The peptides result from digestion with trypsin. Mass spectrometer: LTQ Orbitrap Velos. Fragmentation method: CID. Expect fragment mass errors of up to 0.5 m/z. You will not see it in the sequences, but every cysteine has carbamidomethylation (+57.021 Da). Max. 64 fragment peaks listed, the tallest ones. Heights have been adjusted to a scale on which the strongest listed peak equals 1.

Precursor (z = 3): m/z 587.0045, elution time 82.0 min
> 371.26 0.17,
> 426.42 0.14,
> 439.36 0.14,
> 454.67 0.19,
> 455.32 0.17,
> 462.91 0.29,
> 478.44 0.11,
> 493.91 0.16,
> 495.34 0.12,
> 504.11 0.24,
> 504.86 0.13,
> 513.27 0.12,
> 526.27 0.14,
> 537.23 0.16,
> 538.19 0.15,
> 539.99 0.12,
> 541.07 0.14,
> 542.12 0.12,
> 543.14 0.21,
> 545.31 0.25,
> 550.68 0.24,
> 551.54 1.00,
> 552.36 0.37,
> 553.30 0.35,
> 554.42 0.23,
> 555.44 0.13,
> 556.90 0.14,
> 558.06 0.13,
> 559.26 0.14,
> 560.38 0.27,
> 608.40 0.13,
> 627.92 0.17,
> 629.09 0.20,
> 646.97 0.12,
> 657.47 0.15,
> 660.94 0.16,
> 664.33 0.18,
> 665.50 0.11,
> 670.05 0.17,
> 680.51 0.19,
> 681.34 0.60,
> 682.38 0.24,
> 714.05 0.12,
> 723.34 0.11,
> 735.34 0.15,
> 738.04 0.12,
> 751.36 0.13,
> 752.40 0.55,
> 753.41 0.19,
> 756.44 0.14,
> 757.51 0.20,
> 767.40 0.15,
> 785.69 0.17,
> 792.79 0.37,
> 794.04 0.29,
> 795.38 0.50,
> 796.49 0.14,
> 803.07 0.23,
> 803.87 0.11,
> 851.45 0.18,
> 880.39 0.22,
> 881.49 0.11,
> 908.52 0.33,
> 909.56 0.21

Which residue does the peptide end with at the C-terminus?
Lysine (K)

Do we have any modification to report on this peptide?
Yes, namely a heavy SILAC label on K3 and a heavy SILAC label on K16.

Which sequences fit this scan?
DLK[Label:13C(6)15N(2)]ETTVLVAQNGNIK[Label:13C(6)15N(2)] 0.99

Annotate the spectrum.
y8++ (426.42) | y4+ (439.36) | b10++ (539.99) | y5+ (553.30) | b12++ (660.94) | y6-NH3+ (664.33) | y6+ (681.34) | y6+ isotope (682.38) | y7-NH3+ (735.34) | y7+ (752.40) | y7+ isotope (753.41) | b7+ (795.38) | b7+ isotope (796.49) | b15++ (803.07) | y8+ (851.45) | b8+ (908.52) | b8+ isotope (909.56)